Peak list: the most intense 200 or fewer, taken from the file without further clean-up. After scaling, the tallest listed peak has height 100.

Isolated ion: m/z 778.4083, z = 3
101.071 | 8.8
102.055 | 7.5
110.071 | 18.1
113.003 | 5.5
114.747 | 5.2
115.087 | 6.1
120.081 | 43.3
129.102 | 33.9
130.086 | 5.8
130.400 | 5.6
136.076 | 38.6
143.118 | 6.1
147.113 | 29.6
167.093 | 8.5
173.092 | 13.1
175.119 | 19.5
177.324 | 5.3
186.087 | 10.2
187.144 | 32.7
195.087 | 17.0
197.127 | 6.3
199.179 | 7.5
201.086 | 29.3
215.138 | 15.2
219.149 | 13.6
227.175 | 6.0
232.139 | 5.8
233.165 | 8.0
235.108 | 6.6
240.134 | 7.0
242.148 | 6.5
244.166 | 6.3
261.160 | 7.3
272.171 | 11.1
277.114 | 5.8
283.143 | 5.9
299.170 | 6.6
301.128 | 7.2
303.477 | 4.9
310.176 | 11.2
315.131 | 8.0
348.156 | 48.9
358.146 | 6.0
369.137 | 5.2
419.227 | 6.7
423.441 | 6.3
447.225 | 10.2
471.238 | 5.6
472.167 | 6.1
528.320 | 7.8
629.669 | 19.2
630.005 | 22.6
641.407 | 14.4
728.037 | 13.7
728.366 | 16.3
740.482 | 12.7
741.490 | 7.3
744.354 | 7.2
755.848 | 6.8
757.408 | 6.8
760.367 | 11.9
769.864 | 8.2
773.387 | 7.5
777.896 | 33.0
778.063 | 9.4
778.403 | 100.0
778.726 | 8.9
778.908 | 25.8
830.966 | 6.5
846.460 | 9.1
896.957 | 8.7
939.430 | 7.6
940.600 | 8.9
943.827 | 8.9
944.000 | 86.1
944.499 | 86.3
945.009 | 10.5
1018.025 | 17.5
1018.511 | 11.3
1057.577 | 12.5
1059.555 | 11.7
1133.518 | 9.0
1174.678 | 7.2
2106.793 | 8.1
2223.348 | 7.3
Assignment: AEFVPEEK[GG]DAYTVVIQKPR
Assignment confidence: 0.99
Next best: nothing close
Modified residues: a diglycine remnant of ubiquitin on K8
Formula: C105H165N27O33
Calculated mass: 2332.2063 Da
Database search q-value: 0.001
Measured neutral mass: 2332.203 Da
Fragment matches: y1 175.12; y2 272.17; y4 528.32; y5 641.41; y6 740.48; y8 940.60; y10 1174.68; y13²⁺ 830.97; y15²⁺ 944.00; b2 201.09; b3 348.16; b4 447.23; a2 173.09; a4 419.23; parent³⁺ 778.40; imm(Q) 101.07; imm(E) 102.06; imm(F) 120.08; imm(Y) 136.08; y6 iso1 741.49; y15²⁺ iso1 944.50; y15²⁺ iso2 945.01

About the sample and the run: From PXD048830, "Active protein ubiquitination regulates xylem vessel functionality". The sample was taken from Arabidopsis thaliana. Protease: trypsin. Instrument: Q Exactive Plus, HCD.